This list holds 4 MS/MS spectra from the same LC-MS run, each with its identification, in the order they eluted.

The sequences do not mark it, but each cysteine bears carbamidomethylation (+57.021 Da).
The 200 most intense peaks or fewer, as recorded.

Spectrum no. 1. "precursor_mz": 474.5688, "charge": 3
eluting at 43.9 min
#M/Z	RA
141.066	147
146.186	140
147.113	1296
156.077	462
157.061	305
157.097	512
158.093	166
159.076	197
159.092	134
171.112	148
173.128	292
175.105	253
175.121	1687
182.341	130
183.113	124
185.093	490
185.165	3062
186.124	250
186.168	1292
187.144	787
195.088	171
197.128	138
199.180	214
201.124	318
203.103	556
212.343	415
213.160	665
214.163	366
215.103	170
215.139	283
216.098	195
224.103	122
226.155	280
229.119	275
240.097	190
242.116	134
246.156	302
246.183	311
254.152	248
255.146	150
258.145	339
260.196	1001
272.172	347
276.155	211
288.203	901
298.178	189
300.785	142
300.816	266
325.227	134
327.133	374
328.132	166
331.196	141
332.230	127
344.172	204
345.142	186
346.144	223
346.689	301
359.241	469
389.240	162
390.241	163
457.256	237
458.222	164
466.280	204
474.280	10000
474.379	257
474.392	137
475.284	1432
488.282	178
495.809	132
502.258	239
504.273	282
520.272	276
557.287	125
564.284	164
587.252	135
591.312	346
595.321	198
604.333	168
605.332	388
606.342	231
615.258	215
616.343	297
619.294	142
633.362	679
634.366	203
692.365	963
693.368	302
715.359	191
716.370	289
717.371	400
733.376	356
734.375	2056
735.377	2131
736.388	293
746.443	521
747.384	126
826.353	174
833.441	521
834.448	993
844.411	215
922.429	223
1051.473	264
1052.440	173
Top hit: VGTIEDDPEYRK, 0.90
Theoretical neutral mass: 1420.6834 Da
Observed mass: 1420.685 Da
Order not shown by the fragments: V1-G2, Y10-R11
Annotated peaks:
m/z 147.11: y1
m/z 157.10: b2
m/z 258.15: b3
m/z 346.69: y5(2+)
m/z 466.28: y3
m/z 595.32: y4
m/z 692.37: y5
m/z 693.37: y5 13C
m/z 922.43: y7
m/z 1051.47: y8

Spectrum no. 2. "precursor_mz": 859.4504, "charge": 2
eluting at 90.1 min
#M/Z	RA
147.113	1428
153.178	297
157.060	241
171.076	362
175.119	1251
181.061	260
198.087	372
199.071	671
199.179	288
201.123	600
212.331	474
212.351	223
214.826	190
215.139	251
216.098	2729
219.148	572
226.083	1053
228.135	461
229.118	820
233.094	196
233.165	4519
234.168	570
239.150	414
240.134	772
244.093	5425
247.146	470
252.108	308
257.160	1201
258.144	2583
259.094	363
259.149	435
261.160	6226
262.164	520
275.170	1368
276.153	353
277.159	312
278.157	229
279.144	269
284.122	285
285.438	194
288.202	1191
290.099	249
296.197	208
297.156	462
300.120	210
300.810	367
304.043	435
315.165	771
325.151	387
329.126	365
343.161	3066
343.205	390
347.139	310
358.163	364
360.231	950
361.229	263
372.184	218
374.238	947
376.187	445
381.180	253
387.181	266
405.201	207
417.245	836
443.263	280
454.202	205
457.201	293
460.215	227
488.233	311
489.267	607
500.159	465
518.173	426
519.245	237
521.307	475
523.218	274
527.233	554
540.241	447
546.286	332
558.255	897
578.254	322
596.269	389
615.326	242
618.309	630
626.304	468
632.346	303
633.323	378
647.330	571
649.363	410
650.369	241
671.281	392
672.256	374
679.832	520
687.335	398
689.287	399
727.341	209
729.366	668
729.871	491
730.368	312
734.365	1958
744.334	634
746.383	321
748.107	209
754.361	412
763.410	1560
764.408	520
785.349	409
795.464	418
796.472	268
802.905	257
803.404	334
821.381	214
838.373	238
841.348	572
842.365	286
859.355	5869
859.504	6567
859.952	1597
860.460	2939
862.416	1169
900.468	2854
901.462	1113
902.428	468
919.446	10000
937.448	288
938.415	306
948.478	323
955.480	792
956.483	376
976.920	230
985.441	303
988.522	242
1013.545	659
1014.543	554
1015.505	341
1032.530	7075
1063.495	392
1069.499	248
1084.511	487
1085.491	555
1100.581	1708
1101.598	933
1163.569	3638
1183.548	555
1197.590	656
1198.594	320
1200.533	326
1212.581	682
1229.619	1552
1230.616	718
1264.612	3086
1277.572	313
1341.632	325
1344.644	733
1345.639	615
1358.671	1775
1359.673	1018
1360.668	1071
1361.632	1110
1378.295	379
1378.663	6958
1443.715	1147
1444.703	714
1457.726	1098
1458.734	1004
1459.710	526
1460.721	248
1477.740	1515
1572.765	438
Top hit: LFVEESIHNQFVQK, 0.99
Theoretical neutral mass: 1716.8835 Da
Observed mass: 1716.886 Da
Order not shown by the fragments: none
Annotated peaks:
m/z 147.11: y1
m/z 233.17: a2
m/z 234.17: a2 13C
m/z 257.16: y2-18
m/z 258.14: y2-17
m/z 259.15: y2-17 13C
m/z 261.16: b2
m/z 262.16: b2 13C
m/z 275.17: y2
m/z 360.23: b3
m/z 374.24: y3
m/z 376.19: int. FVE
m/z 489.27: b4
m/z 521.31: y4
m/z 527.23: int. HNQF
m/z 615.33: y10(2+)
m/z 618.31: b5
m/z 632.35: y5-17
m/z 649.36: y5
m/z 650.37: y5 13C
m/z 679.83: y11(2+)
m/z 687.34: b6-18
m/z 729.37: y12(2+)
m/z 729.87: y12(2+) 13C
m/z 730.37: y12(2+) 13C2
m/z 746.38: y6-17
m/z 763.41: y6
m/z 764.41: y6 13C
m/z 802.91: y13(2+)
m/z 803.40: y13(2+) 13C
m/z 900.47: y7
m/z 955.48: b8
m/z 956.48: b8 13C
m/z 1013.55: y8
m/z 1014.54: y8 13C
m/z 1100.58: y9
m/z 1197.59: b10
m/z 1198.59: b10 13C
m/z 1212.58: y10-17
m/z 1229.62: y10
m/z 1230.62: y10 13C
m/z 1341.63: y11-17
m/z 1344.64: b11
m/z 1345.64: b11 13C
m/z 1358.67: y11
m/z 1359.67: y11 13C
m/z 1360.67: y11 13C2
m/z 1443.72: b12
m/z 1457.73: y12
m/z 1458.73: y12 13C

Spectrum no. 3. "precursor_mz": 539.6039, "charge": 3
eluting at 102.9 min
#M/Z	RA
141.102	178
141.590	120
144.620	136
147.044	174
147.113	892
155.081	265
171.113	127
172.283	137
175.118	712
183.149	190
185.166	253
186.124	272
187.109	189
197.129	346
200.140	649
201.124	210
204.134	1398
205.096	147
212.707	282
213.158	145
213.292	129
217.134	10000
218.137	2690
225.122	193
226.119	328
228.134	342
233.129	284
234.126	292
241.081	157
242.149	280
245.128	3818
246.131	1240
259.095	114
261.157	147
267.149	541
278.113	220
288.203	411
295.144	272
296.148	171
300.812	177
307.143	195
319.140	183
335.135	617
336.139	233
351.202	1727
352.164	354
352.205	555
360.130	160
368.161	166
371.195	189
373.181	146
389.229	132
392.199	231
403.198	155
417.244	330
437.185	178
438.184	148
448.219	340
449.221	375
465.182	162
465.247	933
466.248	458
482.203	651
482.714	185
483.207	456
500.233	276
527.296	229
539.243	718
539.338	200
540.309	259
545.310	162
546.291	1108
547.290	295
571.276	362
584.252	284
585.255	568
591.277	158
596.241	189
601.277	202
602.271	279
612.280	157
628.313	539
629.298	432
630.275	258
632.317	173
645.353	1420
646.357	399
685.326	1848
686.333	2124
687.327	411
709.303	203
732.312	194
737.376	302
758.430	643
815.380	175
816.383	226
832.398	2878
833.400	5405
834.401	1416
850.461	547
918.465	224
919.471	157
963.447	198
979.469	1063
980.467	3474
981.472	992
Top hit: IQEEAQCLVEELR, 0.90
Theoretical neutral mass: 1615.7876 Da
Observed mass: 1615.790 Da
Order not shown by the fragments: I1-Q2
Annotated peaks:
m/z 175.12: y1
m/z 225.12: b2-17
m/z 242.15: b2
m/z 288.20: y2
m/z 371.20: b3
m/z 417.24: y3
m/z 500.23: b4
m/z 546.29: y4
m/z 547.29: y4 13C
m/z 571.28: b5
m/z 645.35: y5
m/z 646.36: y5 13C
m/z 758.43: y6
m/z 918.47: y7
m/z 919.47: y7 13C

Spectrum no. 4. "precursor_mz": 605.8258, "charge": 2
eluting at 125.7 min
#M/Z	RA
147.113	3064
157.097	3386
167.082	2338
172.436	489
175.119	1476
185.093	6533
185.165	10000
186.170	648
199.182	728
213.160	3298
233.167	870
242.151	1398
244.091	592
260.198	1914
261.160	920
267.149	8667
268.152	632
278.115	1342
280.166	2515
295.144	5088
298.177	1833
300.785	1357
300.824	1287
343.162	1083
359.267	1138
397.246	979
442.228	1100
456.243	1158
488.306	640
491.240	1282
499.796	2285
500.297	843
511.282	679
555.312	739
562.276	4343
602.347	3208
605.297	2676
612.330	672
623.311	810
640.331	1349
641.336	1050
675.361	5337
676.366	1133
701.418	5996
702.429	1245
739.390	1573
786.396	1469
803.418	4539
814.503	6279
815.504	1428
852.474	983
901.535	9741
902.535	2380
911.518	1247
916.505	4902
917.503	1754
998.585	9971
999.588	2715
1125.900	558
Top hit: FFLQLANMAR, 0.99
Theoretical neutral mass: 1209.6328 Da
Observed mass: 1209.637 Da
Order not shown by the fragments: N7-A9
Annotated peaks:
m/z 175.12: y1
m/z 267.15: a2
m/z 268.15: a2 13C
m/z 295.14: b2
m/z 491.24: y4
m/z 562.28: y5
m/z 675.36: y6
m/z 676.37: y6 13C
m/z 786.40: y7-17
m/z 803.42: y7
m/z 916.51: y8
m/z 917.50: y8 13C

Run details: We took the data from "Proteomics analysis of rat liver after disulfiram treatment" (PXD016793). The biological source of the sample is Rattus norvegicus. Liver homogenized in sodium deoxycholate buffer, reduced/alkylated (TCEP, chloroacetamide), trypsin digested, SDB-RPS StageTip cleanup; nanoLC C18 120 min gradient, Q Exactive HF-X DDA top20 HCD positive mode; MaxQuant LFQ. Digestion: trypsin. Tandem mass spectra were obtained by HCD.